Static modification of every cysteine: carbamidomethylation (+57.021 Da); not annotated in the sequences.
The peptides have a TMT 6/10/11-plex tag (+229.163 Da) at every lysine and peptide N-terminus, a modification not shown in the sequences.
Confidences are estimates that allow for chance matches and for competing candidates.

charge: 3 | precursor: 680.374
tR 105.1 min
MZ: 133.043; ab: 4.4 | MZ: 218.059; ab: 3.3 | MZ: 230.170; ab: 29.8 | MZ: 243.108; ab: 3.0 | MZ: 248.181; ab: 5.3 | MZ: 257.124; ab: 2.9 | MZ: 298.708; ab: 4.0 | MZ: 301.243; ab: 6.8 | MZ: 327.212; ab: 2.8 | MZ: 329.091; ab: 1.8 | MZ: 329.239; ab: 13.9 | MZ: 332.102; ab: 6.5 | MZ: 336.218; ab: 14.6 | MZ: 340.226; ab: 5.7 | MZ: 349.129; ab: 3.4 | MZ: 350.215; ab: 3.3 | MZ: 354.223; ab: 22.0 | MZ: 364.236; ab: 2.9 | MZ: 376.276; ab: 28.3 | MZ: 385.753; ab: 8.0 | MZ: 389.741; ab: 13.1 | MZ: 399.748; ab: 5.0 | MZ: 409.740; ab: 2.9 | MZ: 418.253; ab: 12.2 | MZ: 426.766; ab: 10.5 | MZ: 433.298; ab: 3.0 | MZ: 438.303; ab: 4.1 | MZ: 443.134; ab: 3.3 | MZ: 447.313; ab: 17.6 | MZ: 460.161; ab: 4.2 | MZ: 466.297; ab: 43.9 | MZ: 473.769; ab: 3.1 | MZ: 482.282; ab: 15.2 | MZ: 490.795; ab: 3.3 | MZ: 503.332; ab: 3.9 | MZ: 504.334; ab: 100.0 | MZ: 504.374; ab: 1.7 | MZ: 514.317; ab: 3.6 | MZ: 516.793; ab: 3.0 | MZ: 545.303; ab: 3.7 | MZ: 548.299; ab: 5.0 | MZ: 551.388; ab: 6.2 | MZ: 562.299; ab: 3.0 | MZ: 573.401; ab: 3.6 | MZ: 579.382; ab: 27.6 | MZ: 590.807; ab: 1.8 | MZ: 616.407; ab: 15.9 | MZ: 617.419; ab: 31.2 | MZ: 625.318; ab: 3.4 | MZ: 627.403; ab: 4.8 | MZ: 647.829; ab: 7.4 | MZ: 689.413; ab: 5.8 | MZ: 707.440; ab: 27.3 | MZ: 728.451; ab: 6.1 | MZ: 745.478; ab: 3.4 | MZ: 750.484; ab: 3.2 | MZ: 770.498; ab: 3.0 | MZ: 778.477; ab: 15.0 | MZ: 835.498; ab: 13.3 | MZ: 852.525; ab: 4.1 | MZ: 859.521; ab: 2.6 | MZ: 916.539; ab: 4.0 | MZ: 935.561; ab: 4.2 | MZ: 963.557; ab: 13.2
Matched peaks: 376.276 (y1 +K), 447.313 (y2 +A), 504.334 (y3 +G), 617.419 (y4 +I), 745.478 (y5 +Q), 859.521 (y6 +N), 916.539 (y7 +G), 329.239 (b1 +V), 466.297 (b2 +H), 579.382 (b3 +I), 707.440 (b4 +Q), 354.223 (b4(2+)), 778.477 (b5 +A), 389.741 (b5(2+)), 835.498 (b6 +G), 418.253 (b6(2+)), 963.557 (b7 +Q), 482.282 (b7(2+)), 562.299 (b8(2+) +C), 590.807 (b9(2+) +G), 647.829 (b10(2+) +N), 728.451 (y5-NH3), 409.740 (b6-NH3(2+)), 473.769 (b7-NH3(2+)), 301.243 (a1), 438.303 (a2), 551.388 (a3), 750.484 (a5), 935.561 (a7), 218.059 (internal CG), 243.108 (internal NQ), 257.124 (internal QAG), 332.102 (internal CGN), 460.161 (internal QCGN), 133.043 (Imm-C(cam)), 230.170 (tag ion)
Hits:
- VHIQAGQCGNQIGAK, 45%
- VHLQAGQCGNQIGAK, 45%
Neutral mass: 2038.100 Da

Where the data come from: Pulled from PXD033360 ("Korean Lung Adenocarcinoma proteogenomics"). The sample was taken from Homo sapiens. The sample: material: lung tissue; clinical group: never-smoker lung adenocarcinoma without EGFR or ALK alteration; extract: tryptic peptides, high-pH reversed-phase fraction, global proteome; fraction: 8. The protease here was trypsin. MS/MS on Q Exactive, fragmentation by HCD.